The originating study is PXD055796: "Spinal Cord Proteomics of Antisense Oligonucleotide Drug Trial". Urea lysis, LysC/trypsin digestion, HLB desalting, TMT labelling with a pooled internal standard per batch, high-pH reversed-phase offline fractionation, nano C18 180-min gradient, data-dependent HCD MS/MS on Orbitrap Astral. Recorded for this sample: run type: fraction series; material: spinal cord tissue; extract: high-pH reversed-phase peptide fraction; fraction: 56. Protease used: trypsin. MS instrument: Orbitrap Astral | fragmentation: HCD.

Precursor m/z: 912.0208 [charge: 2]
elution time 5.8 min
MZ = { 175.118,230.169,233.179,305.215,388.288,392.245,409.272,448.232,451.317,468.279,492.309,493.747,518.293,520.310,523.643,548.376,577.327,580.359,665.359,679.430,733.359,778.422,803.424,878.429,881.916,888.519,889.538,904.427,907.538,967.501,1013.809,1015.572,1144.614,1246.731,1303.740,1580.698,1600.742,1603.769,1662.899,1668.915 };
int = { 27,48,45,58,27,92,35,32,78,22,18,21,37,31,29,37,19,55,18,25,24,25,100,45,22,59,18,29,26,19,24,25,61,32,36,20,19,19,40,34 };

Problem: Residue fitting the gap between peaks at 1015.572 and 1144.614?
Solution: The match is glutamate (E): gap 129.042, residue mass 129.043.

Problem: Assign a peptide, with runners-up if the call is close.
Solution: [TMTpro]-SQGPEIVEVEK[TMTpro]
How sure: confident

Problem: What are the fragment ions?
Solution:
y1 451.32
y2 580.36
y3 679.43
y5 907.54
y8 1246.73
y9 1303.74
b1 392.25
b2 520.31
b3 577.33
b5 803.42
b7 1015.57
b8 1144.61
y5-H2O 889.54
a2 492.31
intact tag 305.22

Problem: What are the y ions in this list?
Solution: y1, y2, y3, y5, y8 and y9.

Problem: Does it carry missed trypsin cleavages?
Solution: None present.